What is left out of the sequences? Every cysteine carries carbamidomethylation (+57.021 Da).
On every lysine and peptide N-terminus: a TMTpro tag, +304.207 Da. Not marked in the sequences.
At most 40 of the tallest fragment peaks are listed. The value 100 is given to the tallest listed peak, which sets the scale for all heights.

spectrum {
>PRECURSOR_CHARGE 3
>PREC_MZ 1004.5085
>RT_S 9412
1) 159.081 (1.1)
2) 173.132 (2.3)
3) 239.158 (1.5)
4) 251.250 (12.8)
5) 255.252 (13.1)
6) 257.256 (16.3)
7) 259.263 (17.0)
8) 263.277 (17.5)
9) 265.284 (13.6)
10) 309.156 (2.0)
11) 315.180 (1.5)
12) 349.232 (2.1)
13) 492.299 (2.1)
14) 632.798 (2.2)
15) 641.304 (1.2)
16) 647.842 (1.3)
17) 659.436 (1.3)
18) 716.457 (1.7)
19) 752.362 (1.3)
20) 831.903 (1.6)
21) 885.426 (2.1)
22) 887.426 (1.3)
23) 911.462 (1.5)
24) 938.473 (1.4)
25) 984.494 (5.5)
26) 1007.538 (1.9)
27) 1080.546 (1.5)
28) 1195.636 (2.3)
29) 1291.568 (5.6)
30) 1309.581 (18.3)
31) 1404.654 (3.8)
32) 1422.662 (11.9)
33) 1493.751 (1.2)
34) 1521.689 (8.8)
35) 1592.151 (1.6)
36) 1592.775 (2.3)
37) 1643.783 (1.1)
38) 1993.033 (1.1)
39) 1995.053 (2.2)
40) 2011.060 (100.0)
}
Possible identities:
* SYNTDVPLVLMNSFNTDEDTK: low
Observed mass: 3010.504 Da
Peak assignments: 911.462 -> y5 | 885.426 -> b5 | 984.494 -> b6

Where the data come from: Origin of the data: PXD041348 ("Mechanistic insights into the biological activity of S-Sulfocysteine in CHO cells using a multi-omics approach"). The sample comes from Cricetulus griseus. Experimental condition: run type: fraction series; strain: CHO-K1 GS; material: cells; extract: tryptic peptides, high pH reversed-phase fraction; fraction: fraction 3. The proteins were cleaved with trypsin. What were the spectra measured on? timsTOF Pro.